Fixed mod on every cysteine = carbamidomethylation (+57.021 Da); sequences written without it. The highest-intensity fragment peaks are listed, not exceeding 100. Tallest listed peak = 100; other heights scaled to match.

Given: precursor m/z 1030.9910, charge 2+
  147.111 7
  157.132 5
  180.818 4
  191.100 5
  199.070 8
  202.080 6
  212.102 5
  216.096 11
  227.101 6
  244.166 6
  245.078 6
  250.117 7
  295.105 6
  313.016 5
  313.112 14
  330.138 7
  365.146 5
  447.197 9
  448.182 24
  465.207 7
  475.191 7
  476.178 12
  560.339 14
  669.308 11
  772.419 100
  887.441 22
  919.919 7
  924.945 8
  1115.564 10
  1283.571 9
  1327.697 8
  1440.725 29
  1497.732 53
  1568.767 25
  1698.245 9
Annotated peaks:
y1: 147.111
y5: 560.339
y7: 772.419
y8: 887.441
y10: 1115.564
y13: 1440.725
y14: 1497.732
y15: 1568.767
b2: 216.096
b3: 330.138
b2-NH3: 199.070
b3-NH3: 313.112
b4-H2O: 475.191
b4-NH3: 476.178
int(SN): 202.080
int(SNY): 365.146
int(PIDDLD): 669.308
Top candidate: QSNYAGPIDDLDPDSNVLK
Certainty: 0.99
Elemental formula: C88H137N23O34
Calculated mass: 2059.9698 Da
Share of listed intensity explained: 71%
Backbone bonds with an ion: 10 of 18
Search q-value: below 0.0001
Protein's organism: Mytilus edulis
Order not fixed by the main ion series: Q1-S2, P7-D9, D10-L11, P13-D14, S15-L18

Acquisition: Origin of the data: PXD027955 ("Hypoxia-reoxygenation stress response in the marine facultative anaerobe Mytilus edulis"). Sample from Mytilus edulis. Digestive gland mitochondria; Pro-Q Diamond phosphoprotein enrichment; short SDS-PAGE, in-gel reduction, alkylation, trypsin digestion, StageTip cleanup; nano-LC reversed phase ESI-MS/MS on Q Exactive Plus, label-free. Conditions of this sample: material: digestive gland mitochondria; extract: phosphoprotein enrichment; treatment: normoxic control. Peptides were generated by digestion with trypsin.